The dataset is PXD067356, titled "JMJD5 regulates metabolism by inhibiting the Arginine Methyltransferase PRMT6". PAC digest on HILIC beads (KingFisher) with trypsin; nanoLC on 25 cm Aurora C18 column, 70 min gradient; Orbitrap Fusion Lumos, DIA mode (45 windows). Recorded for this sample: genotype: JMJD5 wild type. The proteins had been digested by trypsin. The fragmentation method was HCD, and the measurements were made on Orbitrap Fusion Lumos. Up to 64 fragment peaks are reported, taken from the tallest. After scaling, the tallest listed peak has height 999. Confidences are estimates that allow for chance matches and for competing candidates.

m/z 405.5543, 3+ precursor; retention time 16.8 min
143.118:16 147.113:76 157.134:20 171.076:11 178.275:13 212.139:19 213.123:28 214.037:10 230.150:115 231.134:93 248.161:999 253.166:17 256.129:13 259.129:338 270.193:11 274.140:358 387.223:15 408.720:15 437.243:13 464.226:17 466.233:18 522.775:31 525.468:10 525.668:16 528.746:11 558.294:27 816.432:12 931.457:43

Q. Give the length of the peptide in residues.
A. Length: 11 residues.

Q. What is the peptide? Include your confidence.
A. VAIDNARAQEK (99%)

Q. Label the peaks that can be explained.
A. 143.12 a2, 147.11 y1, 259.13 y2-NH3, 408.72 y7++, 466.23 y8++, 522.78 y9++, 558.29 y10++, 816.43 y7, 931.46 y8

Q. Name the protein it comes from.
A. Dachshund homolog 1 (DACH1, Q9UI36, Homo sapiens), residues 631 to 641; the same sequence is also encoded elsewhere (other genes: 1).

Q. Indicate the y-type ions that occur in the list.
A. y1, y7, y8, y9 and y10.

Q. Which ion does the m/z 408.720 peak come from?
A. m/z 408.720 is identified as y7++, representing the last 7 residues (NARAQEK), charge 2+.

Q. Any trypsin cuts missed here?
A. Count: 1. Location: after R7.